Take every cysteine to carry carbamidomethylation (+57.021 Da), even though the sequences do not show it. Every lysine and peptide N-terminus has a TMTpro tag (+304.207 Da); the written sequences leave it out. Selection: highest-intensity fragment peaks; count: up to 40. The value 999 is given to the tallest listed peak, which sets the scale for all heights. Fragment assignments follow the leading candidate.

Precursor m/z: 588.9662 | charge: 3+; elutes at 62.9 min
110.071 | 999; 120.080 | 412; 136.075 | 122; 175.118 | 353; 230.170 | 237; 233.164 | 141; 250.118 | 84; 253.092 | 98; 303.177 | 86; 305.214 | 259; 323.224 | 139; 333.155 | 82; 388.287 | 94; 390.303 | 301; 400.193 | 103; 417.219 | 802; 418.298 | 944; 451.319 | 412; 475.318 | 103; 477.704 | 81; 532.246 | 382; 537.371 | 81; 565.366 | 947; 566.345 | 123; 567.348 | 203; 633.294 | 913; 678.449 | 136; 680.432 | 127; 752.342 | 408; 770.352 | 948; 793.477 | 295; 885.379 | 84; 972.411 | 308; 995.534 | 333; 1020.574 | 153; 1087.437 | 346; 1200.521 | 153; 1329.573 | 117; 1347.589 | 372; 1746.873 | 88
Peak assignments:
- y1, 175.118
- y2, 303.177
- y3, 417.219
- y4, 532.246
- y5, 633.294
- y6, 770.352
- y7, 885.379
- y8, 972.411
- y9, 1087.437
- y10, 1200.521
- y11, 1347.589
- b1, 418.298
- b2, 565.366
- b3, 678.449
- b4, 793.477
- b6, 995.534
- y3-NH3, 400.193
- y6-H2O, 752.342
- y8-H2O²⁺, 477.704
- y11-H2O, 1329.573
- a1, 390.303
- a2, 537.371
- internal-DH, 253.092
- immonium H, 110.071
- immonium F, 120.080
- cleaved tag, 305.214
Assignment: IFIDSDHTDNQR
How sure: 99%
Modifications: only the fixed ones; Elemental formula: C69[13C]7H118N20[15N]2O26; Calculated monoisotopic mass: 1763.8763 Da; Mass error: +0.3 ppm; Explained intensity: 83%; Bond coverage: 11 of 11; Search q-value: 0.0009; Organism: Mus musculus; Precursor neutral mass: 1763.877 Da; Specificity: one end was not made by the enzyme; Residues whose order the peaks leave open: none

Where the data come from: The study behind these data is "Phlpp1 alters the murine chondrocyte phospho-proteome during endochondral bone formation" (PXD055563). organism=Mus musculus. Digestion protease: trypsin. The instrument was Orbitrap Fusion Lumos.